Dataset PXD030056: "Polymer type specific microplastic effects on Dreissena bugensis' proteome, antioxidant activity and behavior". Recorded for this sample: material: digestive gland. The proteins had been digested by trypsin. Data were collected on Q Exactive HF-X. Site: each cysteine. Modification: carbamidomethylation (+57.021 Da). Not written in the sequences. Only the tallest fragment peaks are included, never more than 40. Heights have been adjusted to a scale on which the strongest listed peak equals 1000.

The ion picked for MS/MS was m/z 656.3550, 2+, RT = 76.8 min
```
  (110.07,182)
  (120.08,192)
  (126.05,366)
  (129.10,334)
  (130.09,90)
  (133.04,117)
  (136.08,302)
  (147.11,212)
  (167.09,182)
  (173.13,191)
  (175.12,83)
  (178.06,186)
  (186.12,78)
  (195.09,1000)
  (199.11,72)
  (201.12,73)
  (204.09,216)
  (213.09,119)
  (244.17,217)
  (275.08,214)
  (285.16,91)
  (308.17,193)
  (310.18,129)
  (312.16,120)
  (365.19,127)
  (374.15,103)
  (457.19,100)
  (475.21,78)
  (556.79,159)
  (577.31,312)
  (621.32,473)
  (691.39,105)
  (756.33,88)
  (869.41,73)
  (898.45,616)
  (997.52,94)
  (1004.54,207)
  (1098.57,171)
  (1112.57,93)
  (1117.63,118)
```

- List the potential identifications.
  GHIGINVPDVYK (0.99)

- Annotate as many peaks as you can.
  Imm-H at 110.07, y1-H2O at 129.10, y1-NH3 at 130.09, Imm-Y at 136.08, y1 at 147.11, a2 at 167.09, b2 at 195.09, internal PD at 213.09, internal GIN at 285.16, b3 at 308.17, y2 at 310.18, internal VPD at 312.16, b4 at 365.19, y5 at 621.32, b7 at 691.39, y9 at 1004.54, y10 at 1117.63

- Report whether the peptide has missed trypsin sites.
  None.

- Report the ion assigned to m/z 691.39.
  Ion: b7. m/z: 691.39. Corresponds to the first 7 residues (GHIGINV), charge 1+.